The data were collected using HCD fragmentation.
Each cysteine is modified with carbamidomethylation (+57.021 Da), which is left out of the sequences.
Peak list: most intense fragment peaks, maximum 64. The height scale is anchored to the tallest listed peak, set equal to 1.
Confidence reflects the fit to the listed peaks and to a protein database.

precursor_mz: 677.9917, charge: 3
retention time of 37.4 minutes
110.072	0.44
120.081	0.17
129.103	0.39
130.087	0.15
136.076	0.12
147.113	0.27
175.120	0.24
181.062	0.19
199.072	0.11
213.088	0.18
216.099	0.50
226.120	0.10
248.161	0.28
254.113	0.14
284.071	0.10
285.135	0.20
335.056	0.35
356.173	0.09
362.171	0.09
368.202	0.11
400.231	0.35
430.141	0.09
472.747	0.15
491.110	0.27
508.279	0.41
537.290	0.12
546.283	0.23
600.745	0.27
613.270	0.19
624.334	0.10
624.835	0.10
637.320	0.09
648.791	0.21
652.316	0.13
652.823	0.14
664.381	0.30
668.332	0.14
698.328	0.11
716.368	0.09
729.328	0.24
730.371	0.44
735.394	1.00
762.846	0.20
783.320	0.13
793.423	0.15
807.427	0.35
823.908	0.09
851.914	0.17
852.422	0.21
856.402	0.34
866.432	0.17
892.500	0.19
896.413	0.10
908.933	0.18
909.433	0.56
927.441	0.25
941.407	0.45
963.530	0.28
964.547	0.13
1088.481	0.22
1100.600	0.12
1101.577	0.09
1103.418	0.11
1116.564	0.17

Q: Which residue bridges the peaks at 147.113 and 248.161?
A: The step is 101.048; threonine (T) has residue mass 101.048 and matches it.

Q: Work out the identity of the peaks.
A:
immonium H: 110.072
immonium F: 120.081
y1-H2O: 129.103
y1-NH3: 130.087
immonium Y: 136.076
y1: 147.113
y2: 248.161
FHA internal: 356.173
PYT internal: 362.171
y8++: 472.747
y4: 508.279
y9++: 546.283
b11++: 613.270
y5: 637.320
b12++: 648.791
y11++: 652.316
y11++ isotope: 652.823
b13++: 698.328
b7: 729.328
b14++: 762.846
y7: 807.427
b9: 941.407
b10: 1088.481

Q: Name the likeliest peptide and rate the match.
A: RSQNGGEPDFHAVEPYTK (0.99)